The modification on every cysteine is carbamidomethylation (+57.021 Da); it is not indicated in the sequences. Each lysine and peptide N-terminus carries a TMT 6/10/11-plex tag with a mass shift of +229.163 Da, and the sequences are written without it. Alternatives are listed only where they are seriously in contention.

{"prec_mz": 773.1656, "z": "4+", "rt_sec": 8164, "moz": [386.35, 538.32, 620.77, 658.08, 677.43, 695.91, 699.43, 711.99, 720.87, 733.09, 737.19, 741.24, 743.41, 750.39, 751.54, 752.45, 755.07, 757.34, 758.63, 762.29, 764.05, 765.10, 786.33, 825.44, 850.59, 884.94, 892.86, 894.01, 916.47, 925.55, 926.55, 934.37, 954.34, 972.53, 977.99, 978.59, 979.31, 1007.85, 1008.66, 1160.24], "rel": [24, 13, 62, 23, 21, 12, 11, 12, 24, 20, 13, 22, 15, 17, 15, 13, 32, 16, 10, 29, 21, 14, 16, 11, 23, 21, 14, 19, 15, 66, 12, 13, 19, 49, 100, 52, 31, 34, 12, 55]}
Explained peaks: 538.32 y10++ | 695.91 y13++ +SVE | 825.44 y15++ +MQ | 925.55 y17++ +LS | 1160.24 y21++ | 620.77 b7++ | 677.43 b8++ +L | 720.87 b9++ +S | 894.01 b12++ +MQS | 1007.85 b14++ +VE | 972.53 b23+++ | 699.43 y6-H2O | 884.94 b12-H2O++ | 743.41 a3 | 386.35 a2 or b3++ | 850.59 b11++ or b4-H2O
Best match: ALKPPCDLSMQSVEVTGTTEGVRR
Confidence: probable
Elemental formula: C125[13C]8H227N35[15N]2O42S2
Monoisotopic mass: 3088.6415 Da
Intensity explained: 46%
Bond coverage: 8 of 23
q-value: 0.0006
Species: Rattus norvegicus

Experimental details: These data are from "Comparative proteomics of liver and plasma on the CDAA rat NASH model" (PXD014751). The material is from Rattus norvegicus. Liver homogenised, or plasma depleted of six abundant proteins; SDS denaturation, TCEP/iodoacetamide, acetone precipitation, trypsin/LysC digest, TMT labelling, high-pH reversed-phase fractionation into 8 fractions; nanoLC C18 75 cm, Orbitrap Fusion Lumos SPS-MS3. Conditions of this sample: strain: Han Wistar (RjHan:WI); time: 12 weeks on diet; diet: CDAA and CSAA animals mixed in one TMT plex. The proteins were cleaved with trypsin. Setup: Orbitrap Fusion Lumos, CID. Low-resolution MS/MS; allow 0.5 m/z on fragment masses.